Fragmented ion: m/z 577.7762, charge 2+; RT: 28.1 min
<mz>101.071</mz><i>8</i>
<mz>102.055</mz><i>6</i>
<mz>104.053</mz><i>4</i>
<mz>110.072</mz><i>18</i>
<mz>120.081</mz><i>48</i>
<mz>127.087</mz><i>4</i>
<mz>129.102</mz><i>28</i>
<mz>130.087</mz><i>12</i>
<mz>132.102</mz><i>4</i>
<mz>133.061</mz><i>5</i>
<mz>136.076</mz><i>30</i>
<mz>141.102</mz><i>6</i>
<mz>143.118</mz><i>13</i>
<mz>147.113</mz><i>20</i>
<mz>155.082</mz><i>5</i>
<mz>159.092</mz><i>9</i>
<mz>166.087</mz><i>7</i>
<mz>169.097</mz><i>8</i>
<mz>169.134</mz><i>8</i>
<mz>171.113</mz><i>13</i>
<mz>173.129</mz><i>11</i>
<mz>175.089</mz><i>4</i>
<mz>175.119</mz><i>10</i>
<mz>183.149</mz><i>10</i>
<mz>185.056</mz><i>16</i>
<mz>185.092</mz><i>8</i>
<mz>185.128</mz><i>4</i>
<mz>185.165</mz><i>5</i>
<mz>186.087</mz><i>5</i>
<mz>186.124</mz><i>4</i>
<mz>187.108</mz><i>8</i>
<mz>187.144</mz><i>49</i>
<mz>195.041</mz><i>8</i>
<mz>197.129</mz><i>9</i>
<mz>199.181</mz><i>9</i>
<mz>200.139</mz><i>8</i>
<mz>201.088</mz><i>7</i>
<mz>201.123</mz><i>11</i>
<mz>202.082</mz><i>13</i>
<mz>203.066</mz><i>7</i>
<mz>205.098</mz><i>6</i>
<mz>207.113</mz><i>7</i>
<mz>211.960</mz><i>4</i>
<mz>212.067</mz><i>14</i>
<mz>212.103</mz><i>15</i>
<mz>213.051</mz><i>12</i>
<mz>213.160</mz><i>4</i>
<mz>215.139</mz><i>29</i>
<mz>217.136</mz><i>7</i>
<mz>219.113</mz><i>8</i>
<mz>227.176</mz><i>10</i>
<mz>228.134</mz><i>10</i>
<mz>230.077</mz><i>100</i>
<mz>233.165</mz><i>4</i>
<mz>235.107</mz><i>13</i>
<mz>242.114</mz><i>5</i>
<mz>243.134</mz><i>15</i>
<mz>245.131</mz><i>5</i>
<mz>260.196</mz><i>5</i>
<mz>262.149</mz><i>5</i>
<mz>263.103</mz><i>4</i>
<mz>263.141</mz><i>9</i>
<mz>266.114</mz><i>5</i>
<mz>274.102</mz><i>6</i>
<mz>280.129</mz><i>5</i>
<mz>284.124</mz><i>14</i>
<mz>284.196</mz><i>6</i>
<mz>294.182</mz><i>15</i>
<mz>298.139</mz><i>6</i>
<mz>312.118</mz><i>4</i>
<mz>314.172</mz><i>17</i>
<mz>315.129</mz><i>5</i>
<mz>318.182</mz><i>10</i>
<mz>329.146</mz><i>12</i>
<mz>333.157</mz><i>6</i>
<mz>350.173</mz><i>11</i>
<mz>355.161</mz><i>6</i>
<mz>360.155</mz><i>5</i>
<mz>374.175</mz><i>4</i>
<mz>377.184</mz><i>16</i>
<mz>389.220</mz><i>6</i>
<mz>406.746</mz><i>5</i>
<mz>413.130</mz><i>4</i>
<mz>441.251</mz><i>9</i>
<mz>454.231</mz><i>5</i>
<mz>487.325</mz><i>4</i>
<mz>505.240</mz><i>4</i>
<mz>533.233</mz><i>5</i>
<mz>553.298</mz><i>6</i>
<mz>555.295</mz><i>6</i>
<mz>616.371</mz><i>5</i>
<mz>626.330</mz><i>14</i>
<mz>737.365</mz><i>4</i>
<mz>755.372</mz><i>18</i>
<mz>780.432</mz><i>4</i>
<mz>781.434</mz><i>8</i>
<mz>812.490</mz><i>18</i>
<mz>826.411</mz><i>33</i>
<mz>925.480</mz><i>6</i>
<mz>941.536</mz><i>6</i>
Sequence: DNVAEANFFK (firm)
Formula: C52H75N13O17 | Calculated monoisotopic mass: 1153.5404 Da | Error: -2.2 ppm | Matched intensity: 36% | Bond coverage: 8 of 9 | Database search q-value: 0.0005 | From protein: Nascent polypeptide-associated complex subunit beta-1 (EGD1, Q02642) | Position in protein: 57-66 | Taxon: Saccharomyces cerevisiae | Specificity: one end was not made by the enzyme
Assignments: 147.113 y1 | 294.182 y2 | 441.251 y3 | 555.295 y4 | 626.330 y5 | 755.372 y6 | 826.411 y7 | 925.480 y8 | 230.077 b2 | 329.146 b3 | 129.102 y1-H2O | 130.087 y1-NH3 | 737.365 y6-H2O | 212.067 b2-H2O | 213.051 b2-NH3 | 312.118 b3-NH3 | 202.082 a2 | 315.129 int(EAN) | 333.157 int(ANF) | 102.055 imm. E | 120.081 imm. F

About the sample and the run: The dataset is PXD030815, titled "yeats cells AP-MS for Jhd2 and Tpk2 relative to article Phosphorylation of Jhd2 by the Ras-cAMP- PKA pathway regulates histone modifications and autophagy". The biological source of the sample is Saccharomyces cerevisiae. Conditions of this sample: material: affinity-purified protein complexes from cell lysate; medium: YPD rich medium; time: grown to OD600 1.0; extract: anti-FLAG or IgG bead affinity purification, on-bead trypsin digest. Digestion enzyme: trypsin. Spectra were recorded on Q Exactive HF using HCD fragmentation.